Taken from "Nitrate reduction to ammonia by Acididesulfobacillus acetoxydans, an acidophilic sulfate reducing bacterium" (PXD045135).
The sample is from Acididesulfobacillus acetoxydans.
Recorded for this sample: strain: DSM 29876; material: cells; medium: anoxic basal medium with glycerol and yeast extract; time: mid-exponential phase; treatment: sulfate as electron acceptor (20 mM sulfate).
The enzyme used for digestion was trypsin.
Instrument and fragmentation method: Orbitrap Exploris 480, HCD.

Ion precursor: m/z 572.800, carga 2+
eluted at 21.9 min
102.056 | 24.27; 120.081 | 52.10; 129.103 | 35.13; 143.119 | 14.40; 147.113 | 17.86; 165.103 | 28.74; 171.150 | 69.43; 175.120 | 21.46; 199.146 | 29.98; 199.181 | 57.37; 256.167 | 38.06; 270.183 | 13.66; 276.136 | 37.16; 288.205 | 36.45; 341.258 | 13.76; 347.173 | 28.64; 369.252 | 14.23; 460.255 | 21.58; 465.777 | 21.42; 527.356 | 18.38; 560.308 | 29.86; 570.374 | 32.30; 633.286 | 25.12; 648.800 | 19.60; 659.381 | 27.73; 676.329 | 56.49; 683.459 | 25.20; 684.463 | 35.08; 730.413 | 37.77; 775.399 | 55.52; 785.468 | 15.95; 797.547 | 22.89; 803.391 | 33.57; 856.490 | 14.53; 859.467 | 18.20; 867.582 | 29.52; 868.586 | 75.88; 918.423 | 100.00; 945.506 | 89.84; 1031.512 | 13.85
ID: LLDGLEEEAR (prob. 99%)
Modified residues: none
Elemental formula: C48H81N13O19
Calculated mass: 1143.5772 Da
Explained intensity: 20%
Cleavages seen: 5 of 9
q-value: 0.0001
Protein's organism: Acididesulfobacillus acetoxydans
Precursor neutral mass: 1143.585 Da
Residues the ladder does not order: G4-L5, E6-A9
Peak annotations: immonium E (102.06), y1 (175.12), a2 (199.18), y5 (633.29), y7 (803.39), y8 (918.42), y9 (1031.51)
Apparently also in the isolation window: VVGLVTDGDLR (2+), giving b2 (199.15), b3 (256.17), y2 (288.21), b4 (369.25), y4 (460.26), y6 (676.33), y7 (775.40), y9 (945.51)